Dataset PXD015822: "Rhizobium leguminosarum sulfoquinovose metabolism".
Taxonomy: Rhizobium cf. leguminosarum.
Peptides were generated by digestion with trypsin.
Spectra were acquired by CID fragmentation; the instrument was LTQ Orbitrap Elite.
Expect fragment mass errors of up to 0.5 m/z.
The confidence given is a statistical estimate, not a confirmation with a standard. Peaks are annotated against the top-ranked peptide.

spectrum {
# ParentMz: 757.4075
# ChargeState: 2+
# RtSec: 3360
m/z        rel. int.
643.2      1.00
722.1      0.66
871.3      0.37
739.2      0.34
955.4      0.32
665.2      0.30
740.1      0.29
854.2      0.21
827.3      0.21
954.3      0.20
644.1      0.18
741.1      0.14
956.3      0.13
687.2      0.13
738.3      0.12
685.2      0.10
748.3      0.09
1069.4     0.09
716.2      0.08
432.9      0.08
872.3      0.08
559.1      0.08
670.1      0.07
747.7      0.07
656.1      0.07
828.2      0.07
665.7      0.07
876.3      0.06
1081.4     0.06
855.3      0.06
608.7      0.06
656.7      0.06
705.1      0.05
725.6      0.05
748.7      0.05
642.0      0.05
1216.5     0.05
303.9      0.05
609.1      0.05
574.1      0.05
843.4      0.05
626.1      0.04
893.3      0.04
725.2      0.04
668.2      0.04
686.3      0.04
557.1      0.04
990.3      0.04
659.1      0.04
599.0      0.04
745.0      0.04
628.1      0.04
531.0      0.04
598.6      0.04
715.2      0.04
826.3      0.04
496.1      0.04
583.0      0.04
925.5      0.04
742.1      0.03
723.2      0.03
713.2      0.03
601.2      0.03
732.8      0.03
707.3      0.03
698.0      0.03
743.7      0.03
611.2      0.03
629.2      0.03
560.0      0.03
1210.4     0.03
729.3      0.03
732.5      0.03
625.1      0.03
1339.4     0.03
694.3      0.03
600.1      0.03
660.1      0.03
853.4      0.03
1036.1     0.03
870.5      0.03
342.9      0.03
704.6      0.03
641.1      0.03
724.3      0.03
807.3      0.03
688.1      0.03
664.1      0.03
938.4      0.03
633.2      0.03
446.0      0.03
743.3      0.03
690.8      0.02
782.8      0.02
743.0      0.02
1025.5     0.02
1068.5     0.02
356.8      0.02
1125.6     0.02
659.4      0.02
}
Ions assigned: y2 at 303.9, y3 at 432.9, b5 at 559.1, b5 isotope at 560.0, y5-H2O at 625.1, y5-NH3 at 626.1, y5 at 643.2, y5 isotope at 644.1, y11²⁺ at 665.2, b6-NH3 at 670.1, b6 at 687.2, b6 isotope at 688.1, y12²⁺ at 722.1, y6-H2O at 738.3, y6-NH3 at 739.2, parent-H2O²⁺ at 748.3, y7 at 827.3, y7 isotope at 828.2, b8-H2O at 853.4, b8-NH3 at 854.2, b8-NH3 isotope at 855.3, b8 at 871.3, b8 isotope at 872.3, y8 at 955.4, y8 isotope at 956.3, y9 at 1069.4, b10 at 1081.4, b11 at 1210.4
Likeliest peptide: AIIM(ox)NQALPIEER
Certainty: 99%
Mods: oxidation on M4
Calculated mass: 1512.7970 Da
Mass error: +2.3 ppm
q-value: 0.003
Measured neutral mass: 1512.800 Da
Order not shown by the fragments: I3-M4, A7-L8, P9-I10, E12-R13